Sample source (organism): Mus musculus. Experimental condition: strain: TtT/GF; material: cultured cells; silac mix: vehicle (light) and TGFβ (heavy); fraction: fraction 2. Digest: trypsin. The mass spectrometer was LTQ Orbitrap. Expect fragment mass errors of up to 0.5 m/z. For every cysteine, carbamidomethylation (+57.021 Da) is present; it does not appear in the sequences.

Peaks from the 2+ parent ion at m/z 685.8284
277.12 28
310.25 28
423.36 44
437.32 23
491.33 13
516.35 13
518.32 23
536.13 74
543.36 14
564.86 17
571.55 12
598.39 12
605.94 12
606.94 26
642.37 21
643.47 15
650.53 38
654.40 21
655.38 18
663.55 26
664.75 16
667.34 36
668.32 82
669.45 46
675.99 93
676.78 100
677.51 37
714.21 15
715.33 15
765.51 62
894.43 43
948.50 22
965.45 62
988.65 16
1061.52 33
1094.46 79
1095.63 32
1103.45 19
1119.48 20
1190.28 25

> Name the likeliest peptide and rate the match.
FEEAEDQVLER[Label:13C(6)] (0.99)

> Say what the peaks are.
310.25: y2+; 423.36: y3+; 650.53: y5+; 765.51: y6+; 894.43: y7+; 965.45: y8+; 1094.46: y9+; 277.12: b2+; 948.50: b8+; 1061.52: b9+; 676.78: p-H2O++; 1095.63: y9+ 13C

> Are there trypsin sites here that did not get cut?
Zero.

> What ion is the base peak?
The m/z 676.78 peak is p-H2O++, meaning the whole peptide after loss of water.